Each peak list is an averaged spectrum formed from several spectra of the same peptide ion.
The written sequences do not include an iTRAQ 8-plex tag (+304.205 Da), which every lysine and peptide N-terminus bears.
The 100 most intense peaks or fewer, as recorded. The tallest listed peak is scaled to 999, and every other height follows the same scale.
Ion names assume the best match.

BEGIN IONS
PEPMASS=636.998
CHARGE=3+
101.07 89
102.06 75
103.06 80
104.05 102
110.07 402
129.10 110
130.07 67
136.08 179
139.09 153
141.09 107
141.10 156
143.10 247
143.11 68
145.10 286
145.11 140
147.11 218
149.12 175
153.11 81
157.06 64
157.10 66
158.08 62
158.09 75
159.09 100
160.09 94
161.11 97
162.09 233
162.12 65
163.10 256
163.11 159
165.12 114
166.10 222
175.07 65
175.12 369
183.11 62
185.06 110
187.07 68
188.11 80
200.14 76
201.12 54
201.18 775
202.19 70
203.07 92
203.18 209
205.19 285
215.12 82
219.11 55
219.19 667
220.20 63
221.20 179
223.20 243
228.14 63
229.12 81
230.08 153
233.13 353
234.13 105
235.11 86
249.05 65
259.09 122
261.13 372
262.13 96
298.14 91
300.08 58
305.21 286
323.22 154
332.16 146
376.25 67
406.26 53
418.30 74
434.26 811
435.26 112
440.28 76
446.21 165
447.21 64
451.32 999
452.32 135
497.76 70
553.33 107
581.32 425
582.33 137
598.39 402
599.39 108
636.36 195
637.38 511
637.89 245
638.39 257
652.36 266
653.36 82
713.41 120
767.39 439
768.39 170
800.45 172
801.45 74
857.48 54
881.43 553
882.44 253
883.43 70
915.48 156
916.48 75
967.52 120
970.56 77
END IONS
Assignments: {"451.32": "y1 +K", "598.39": "y2 +F", "713.41": "y3 +D", "800.45": "y4 +S", "915.48": "y5 +D", "434.26": "b1 +E", "581.32": "b2 +F", "652.36": "b3 +A", "767.39": "b4 +D", "881.43": "b5 +N", "406.26": "a1", "553.33": "a2", "102.06": "immonium E", "305.21": "intact tag", "435.26": "b1 M+1", "452.32": "y1 M+1", "582.33": "b2 M+1", "599.39": "y2 M+1", "653.36": "b3 M+1", "768.39": "b4 M+1", "801.45": "y4 M+1", "882.44": "b5 M+1", "883.43": "b5 M+2", "916.48": "y5 M+1"}
Top candidate: EFADNLDSDFK - near certain
Chemical formula: C71[13C]14H129N19[15N]2O28
Species: Escherichia coli

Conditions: Organism(s): Escherichia coli. Method used for fragmentation: HCD.